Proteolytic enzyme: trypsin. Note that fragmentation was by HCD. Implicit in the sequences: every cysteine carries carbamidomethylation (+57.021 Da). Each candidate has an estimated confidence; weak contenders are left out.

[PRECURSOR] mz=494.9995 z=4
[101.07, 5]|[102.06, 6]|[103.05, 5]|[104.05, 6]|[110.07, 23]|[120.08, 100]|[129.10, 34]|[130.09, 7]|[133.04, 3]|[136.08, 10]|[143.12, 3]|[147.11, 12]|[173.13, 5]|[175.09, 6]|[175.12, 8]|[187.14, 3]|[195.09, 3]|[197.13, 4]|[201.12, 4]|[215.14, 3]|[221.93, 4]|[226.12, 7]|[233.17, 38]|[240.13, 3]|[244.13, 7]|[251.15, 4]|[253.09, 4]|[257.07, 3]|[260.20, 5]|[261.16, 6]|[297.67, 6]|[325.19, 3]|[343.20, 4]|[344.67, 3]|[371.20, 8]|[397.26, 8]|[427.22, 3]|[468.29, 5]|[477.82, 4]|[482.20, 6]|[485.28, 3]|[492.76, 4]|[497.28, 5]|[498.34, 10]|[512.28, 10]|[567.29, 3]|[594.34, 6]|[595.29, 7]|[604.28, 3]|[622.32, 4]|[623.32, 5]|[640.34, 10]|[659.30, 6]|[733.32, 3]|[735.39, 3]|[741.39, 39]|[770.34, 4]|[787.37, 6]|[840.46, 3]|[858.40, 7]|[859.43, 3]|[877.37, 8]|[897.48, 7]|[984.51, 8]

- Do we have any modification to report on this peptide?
  The answer is no.

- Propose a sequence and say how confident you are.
  FIDKVCTESGVTQDHIK
P(correct): 0.99

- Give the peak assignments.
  [(101.07, "imm. Q"), (102.06, "imm. E"), (110.07, "imm. H"), (120.08, "imm. F"), (129.10, "y1-H2O"), (130.09, "y1-NH3"), (133.04, "imm. C(cam)"), (147.11, "y1"), (173.13, "int(VT-CO)"), (201.12, "int(VT)"), (233.17, "a2"), (244.13, "b4-NH3^2+"), (251.15, "int(HI)"), (253.09, "int(DH)"), (260.20, "y2"), (261.16, "b2"), (343.20, "int(DKV)"), (371.20, "y6^2+"), (397.26, "y3"), (482.20, "int(TQDH)"), (492.76, "y9^2+"), (512.28, "y4"), (623.32, "y5-NH3"), (640.34, "y5"), (741.39, "y6"), (840.46, "y7"), (897.48, "y8"), (984.51, "y9")]

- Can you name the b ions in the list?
  b2.

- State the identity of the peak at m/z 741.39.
  m/z 741.39 represents y6, namely the last 6 residues (TQDHIK), charge 1+.

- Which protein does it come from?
  Myotubularin-related protein 13 (SBF2, Q86WG5), residues 822 to 838.